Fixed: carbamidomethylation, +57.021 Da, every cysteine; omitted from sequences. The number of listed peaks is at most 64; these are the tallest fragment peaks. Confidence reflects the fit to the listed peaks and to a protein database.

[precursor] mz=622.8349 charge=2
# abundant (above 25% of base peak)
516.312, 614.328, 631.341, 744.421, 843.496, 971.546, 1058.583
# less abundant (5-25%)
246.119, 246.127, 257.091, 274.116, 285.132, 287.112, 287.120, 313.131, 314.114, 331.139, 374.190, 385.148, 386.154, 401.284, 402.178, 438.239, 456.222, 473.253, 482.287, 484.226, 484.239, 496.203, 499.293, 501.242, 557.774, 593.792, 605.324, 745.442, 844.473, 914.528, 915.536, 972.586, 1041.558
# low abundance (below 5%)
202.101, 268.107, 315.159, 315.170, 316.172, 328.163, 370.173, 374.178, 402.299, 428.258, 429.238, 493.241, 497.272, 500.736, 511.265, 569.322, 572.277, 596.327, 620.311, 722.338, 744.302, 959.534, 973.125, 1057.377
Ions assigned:
a2 246.127
b2 274.116
b3-H2O 313.131
y5²⁺ 316.172
b3 331.139
y3 401.284
b4 402.178
a5 473.253
y4-NH3 499.293
b5 501.242
y4 516.312
b6-H2O 596.327
b6 614.328
y5 631.341
y6 744.421
y7 843.496
y8 914.528
y8+i 915.536
y9 971.546
y10-NH3 1041.558
y10 1058.583
Possible peptides:
1. WSGAVIDDILR 99%
Modified residues: none
Elemental formula: C56H89N15O17
Calculated mass: 1243.6561 Da
Intensity explained: 66%
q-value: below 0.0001
Precursor neutral mass: 1243.655 Da

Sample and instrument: The material is from Caulobacter vibrioides NA1000. Experimental condition: strain: NA1000; material: whole cells. Proteolysis was carried out with trypsin. Acquired on timsTOF Pro.